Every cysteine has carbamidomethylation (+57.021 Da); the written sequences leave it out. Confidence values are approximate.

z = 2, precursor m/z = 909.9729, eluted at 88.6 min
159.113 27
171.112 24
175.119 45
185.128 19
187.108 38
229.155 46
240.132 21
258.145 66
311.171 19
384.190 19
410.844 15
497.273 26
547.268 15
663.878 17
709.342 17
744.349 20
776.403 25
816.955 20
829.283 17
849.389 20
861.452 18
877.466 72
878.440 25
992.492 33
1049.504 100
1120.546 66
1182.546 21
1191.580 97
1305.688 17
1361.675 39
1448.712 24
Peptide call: SVALSGIAAGN[Deamidated]TALCTVGR (highly likely, 95%)
Modifications: deamidation on N11
Elemental formula: C75H131N23O27S
Error: +0.4 ppm
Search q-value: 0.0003
Source protein: Citrate synthase (prpC, Q1LN07)
Measured neutral mass: 1817.931 Da
Residues whose order the peaks leave open: S1-V2, G6-I7, A13-G18
Assigned peaks:
159.113 27 a2
171.112 24 VA internal
175.119 45 y1
185.128 19 AL internal
187.108 38 b2
229.155 46 ?
240.132 21 b3-H2O
258.145 66 b3
311.171 19 ?
384.190 19 ?
410.844 15 ?
497.273 26 b6-H2O
547.268 15 ?
663.878 17 ?
709.342 17 ?
744.349 20 ?
776.403 25 y7
816.955 20 ?
829.283 17 ?
849.389 20 ?
861.452 18 ?
877.466 72 y8
878.440 25 ?
992.492 33 y9
1049.504 100 y10
1120.546 66 y11
1182.546 21 ?
1191.580 97 y12
1305.688 17 ?
1361.675 39 y14
1448.712 24 y15

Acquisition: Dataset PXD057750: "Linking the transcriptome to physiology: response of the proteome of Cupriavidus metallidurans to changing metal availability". This sample is of Cupriavidus metallidurans CH34 origin. Sample conditions: medium: Tris-buffered mineral salt medium with sodium gluconate. The protein sample was treated with trypsin for digestion. Which instrument and fragmentation? Orbitrap Exploris 480 and HCD.